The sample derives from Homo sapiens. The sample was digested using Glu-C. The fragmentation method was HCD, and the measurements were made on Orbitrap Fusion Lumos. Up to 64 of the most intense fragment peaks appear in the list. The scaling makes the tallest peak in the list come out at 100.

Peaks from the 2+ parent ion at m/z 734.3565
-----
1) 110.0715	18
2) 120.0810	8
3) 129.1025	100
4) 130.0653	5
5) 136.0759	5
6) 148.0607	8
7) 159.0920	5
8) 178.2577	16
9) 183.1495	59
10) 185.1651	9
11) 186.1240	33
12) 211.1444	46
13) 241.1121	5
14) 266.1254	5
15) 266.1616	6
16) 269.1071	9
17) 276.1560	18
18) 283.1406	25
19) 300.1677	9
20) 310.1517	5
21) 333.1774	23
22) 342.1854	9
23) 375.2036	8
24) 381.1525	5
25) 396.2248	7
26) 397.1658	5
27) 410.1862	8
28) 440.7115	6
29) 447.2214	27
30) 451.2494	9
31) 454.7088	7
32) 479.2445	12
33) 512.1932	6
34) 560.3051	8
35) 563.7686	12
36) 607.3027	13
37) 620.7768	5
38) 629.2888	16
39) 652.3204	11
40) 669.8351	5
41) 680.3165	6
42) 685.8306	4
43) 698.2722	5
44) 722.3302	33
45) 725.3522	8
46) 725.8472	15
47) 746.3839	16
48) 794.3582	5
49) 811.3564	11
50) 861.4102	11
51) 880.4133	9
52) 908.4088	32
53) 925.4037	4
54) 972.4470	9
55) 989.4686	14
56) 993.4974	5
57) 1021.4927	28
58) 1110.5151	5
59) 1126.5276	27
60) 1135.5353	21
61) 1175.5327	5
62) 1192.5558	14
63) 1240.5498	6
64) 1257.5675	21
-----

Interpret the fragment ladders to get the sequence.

The neutral mass calculated from the precursor m/z 734.3565 and charge 2+ is 1466.698 Da.

Series: y; read from: C-terminus; start: water plus a proton (19.018):
y1 148.0607: +129.0429 = E
y2 276.1560: +128.0953 = K
y3 333.1774: +57.0214 = G
y4 447.2214: +114.0440 = N
y5 560.3051: +113.0837 = L/I
y6 746.3839: +186.0788 = W
y7 861.4102: +115.0263 = D
y8 989.4686: +128.0584 = Q
y9 1126.5276: +137.0590 = H
y10 1257.5675: +131.0399 = M
Remainder from the last y ion to MH+: 210.14 = a gap that may be L/I + P (this step gives no order)

b ladder from the N-terminus, baseline proton = 1.007:
b2 211.1444: +210.1371 = a gap that may be L/I + P (this step gives no order)
b3 342.1854: +131.0410 = M
b4 479.2445: +137.0591 = H
b5 607.3027: +128.0582 = Q
b6 722.3302: +115.0275 = D
b7 908.4088: +186.0786 = W
b8 1021.4927: +113.0839 = L/I
b9 1135.5353: +114.0426 = N
b10 1192.5558: +57.0205 = G
Gap between the last b ion and the whole peptide (MH+, less water): 257.14 = a gap that may be E + K, or R + T (this step gives no order)

What the steps support is [210.1371]MHQDWLNGKE; they leave the rest open. L = Leu or Ile.

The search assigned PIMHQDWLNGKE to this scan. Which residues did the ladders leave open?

210.1371 = PI (calculated 210.137)
Total: 1466.698 Da calculated, 1466.698 Da from the precursor.

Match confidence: 99%
Labelled peaks: y1 at 148.0607; y2 at 276.1560; y3 at 333.1774; y4 at 447.2214; y5 at 560.3051; y6 at 746.3839; y7 at 861.4102; y8 at 989.4686; y9 at 1126.5276; y9 2+ at 563.7686; y10 at 1257.5675; y10 2+ at 629.2888; y11 2+ at 685.8306; b2 at 211.1444; b3 at 342.1854; b4 at 479.2445; b5 at 607.3027; b6 at 722.3302; b7 at 908.4088; b7 2+ at 454.7088; b8 at 1021.4927; b9 at 1135.5353; b10 at 1192.5558; y8-NH3 at 972.4470; y10-NH3 at 1240.5498; y10-NH3 2+ at 620.7768; b10-NH3 at 1175.5327; b11-NH3 2+ at 652.3204; a2 at 183.1495; a4 at 451.2494; a7 at 880.4133; a8 at 993.4974; p-H2O 2+ at 725.3522; p-NH3 2+ at 725.8472; GK internal at 186.1240; MH-CO internal at 241.1121; HQ internal at 266.1254; MH internal at 269.1071; NGK internal at 300.1677; HQD internal at 381.1525; MHQ internal at 397.1658; MHQD internal at 512.1932; immonium H at 110.0715; immonium W at 159.0920